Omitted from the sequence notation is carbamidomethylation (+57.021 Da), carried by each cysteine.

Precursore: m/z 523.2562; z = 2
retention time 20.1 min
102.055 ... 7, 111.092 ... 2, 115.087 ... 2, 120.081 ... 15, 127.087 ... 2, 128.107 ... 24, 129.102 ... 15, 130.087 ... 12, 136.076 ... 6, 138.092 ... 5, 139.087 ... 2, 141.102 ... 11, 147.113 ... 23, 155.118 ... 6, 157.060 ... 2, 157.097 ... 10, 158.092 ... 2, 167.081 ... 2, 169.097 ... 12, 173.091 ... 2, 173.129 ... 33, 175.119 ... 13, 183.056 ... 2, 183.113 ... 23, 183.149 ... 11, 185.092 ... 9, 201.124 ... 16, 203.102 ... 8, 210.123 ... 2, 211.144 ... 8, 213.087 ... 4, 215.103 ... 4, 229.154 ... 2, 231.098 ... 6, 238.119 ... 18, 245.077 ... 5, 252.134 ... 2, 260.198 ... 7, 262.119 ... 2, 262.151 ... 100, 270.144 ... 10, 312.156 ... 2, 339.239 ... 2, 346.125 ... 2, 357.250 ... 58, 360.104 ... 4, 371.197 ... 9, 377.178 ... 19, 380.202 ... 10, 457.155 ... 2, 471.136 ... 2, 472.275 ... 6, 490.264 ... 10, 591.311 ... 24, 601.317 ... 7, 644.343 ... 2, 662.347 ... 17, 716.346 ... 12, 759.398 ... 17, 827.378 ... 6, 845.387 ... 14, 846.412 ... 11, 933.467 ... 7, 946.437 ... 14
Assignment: VTEDEDPLK
Certainty: 99%
Modifications: none
Calculated monoisotopic mass: 1044.4975 Da
Precursor error: +0.3 ppm
Explained intensity: 38%
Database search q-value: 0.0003
Organism: Phaeodactylum tricornutum
Measured neutral mass: 1044.498 Da
Identified fragments: E immonium 102.055; y1-H2O 129.102; y1-NH3 130.087; y1 147.113; a2 173.129; b2-H2O 183.113; b2 201.124; y2 260.198; b3-H2O 312.156; y3-H2O 339.239; int. TED 346.125; y3 357.250; int. DED 360.104; int. DEDP 457.155; y4 472.275; y5 601.317; y6 716.346; y7-H2O 827.378; y7 845.387; y8 946.437

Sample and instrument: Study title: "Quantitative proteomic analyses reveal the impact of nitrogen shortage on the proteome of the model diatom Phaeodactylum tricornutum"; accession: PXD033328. The sample material stems from Phaeodactylum tricornutum. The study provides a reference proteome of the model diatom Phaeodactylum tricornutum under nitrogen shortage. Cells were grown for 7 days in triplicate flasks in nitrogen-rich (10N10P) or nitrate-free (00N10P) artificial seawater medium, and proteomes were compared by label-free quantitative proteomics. Conditions of this sample: strain: Pt1 CCMP2561; material: cells; time: 7 days. The digestion used trypsin. Peptides were fragmented with HCD and the spectra were recorded on Q Exactive HF.